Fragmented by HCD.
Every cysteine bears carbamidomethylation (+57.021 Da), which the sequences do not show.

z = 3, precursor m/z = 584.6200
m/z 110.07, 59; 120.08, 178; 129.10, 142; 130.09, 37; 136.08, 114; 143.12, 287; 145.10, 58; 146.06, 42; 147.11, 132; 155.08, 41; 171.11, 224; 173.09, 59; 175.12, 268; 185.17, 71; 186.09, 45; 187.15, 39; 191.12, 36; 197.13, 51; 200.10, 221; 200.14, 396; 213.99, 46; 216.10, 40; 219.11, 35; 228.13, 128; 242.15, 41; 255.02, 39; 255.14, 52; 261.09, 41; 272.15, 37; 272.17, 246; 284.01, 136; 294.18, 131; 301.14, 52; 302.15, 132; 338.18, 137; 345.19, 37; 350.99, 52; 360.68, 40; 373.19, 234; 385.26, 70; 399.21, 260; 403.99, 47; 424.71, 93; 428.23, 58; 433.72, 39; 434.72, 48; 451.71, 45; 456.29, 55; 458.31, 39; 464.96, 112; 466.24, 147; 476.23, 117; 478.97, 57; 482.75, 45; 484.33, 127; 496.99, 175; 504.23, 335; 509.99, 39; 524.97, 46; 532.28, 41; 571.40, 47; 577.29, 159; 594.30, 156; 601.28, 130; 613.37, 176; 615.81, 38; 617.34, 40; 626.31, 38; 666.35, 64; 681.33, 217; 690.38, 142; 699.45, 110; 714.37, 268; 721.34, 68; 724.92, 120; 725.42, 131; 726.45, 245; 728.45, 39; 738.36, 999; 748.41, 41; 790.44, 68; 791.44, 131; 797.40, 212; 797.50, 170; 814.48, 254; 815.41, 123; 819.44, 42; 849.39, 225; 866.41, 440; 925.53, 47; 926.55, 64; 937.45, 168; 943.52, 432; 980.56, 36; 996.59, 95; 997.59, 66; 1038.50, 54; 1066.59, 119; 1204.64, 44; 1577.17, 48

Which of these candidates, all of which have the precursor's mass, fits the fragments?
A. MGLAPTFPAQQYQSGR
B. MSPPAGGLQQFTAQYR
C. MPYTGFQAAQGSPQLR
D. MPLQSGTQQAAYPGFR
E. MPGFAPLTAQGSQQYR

The answer is MPGFAPLTAQGSQQYR, option E.

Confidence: 0.90
Peaks accounted for: Imm-F at 120.08 | Imm-Y at 136.08 | y_1 at 175.12 | internal-PGF at 302.15 | y_2 at 338.18 | y_6-18^2 at 360.68 | internal-PGFA at 373.19 | y_7-18^2 at 424.71 | y_7^2 at 433.72 | y_3 at 466.24 | a_5 at 476.23 | b_5 at 504.23 | y_4 at 594.30 | b_6 at 601.28 | y_11-18^2 at 615.81 | y_5 at 681.33 | b_7 at 714.37 | y_6-17 at 721.34 | y_6 at 738.36 | b_8-18 at 797.40 | b_8 at 815.41 | y_7-17 at 849.39 | y_7 at 866.41 | y_8 at 937.45 | y_9 at 1038.50